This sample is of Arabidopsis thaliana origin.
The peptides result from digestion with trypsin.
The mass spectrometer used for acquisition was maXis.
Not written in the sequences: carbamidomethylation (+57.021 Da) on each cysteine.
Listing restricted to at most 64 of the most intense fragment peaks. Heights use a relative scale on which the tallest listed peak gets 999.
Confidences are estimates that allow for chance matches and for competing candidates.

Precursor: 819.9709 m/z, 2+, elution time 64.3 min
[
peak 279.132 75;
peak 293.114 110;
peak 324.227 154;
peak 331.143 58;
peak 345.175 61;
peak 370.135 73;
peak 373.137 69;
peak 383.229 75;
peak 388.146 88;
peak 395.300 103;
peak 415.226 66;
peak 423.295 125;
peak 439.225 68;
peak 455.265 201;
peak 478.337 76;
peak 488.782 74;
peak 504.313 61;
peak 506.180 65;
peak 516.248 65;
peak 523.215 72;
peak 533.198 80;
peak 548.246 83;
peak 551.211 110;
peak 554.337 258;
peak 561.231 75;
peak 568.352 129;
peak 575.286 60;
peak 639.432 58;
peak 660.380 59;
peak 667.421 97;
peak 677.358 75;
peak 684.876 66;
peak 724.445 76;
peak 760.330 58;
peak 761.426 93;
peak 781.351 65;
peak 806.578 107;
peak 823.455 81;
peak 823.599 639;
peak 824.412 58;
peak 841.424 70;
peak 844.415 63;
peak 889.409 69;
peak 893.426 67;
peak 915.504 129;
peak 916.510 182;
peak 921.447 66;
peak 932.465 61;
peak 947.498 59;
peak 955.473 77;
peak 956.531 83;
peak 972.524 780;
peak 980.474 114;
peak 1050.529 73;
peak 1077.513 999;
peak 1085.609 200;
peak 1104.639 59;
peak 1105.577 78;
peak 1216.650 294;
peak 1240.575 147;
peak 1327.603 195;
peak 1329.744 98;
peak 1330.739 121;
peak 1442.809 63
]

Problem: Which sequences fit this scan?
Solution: VPIIMIGPGTGLAPFR - firm

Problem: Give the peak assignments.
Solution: int(PII) = 324.227; a4 = 395.300; b4 = 423.295; int(PIIM) = 455.265; b5 = 554.337; int(PIIMI) = 568.352; y6 = 660.380; b6 = 667.421; b7 = 724.445; y7 = 761.426; y9 = 915.504; y10 = 972.524; y11 = 1085.609; y12 = 1216.650; y13 = 1329.744; y13 iso1 = 1330.739; y14 = 1442.809

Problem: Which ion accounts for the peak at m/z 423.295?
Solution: Peak at m/z 423.295, assigned b4: the first 4 residues (VPII), charge 1+.